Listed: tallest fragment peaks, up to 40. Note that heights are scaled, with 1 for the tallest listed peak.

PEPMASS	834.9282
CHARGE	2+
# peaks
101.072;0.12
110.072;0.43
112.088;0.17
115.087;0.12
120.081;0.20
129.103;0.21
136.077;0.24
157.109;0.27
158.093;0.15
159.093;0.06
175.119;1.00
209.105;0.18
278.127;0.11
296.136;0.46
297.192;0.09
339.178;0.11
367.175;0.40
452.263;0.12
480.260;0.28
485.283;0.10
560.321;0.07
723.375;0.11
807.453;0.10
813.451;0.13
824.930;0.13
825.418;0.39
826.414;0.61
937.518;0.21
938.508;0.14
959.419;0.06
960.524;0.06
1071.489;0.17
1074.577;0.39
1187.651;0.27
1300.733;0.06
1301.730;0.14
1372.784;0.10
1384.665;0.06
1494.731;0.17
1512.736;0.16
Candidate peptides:
  RQTVISQFYQQDR 0.99
Modifications: none
Monoisotopic mass: 1667.8380 Da
Intensity explained: 43%
Bonds covered: 7 of 12
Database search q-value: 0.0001
Protein match: Iron-sulfur cluster biosynthesis protein Isd11 (NCU02007, Q7SFM5)
Protein positions: 73-85
Precursor neutral mass: 1667.842 Da
Order not shown by the fragments: T3-V4, S6-Q7, Y9-D12
Annotation: 101.07 is immonium Q, 112.09 is immonium R-NH3, 120.08 is immonium F, 136.08 is immonium Y, 157.11 is y1-H2O, 158.09 is y1-NH3, 175.12 is y1, 485.28 is b4, 813.45 is b7, 826.41 is prec-NH3 2+, 960.52 is b8, 1071.49 is y8, 1384.67 is y11, 1494.73 is b12, 1512.74 is y12

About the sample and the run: Source organism: Neurospora crassa. Sample conditions: strain: FGSC 2489; genotype: wild type; medium: Vogel's salts, pre-grown on 2% sucrose; treatment: D-xylose; dose: 2 mM; time: 2 minute. Peptides were generated by digestion with trypsin. Source instrument: Q Exactive.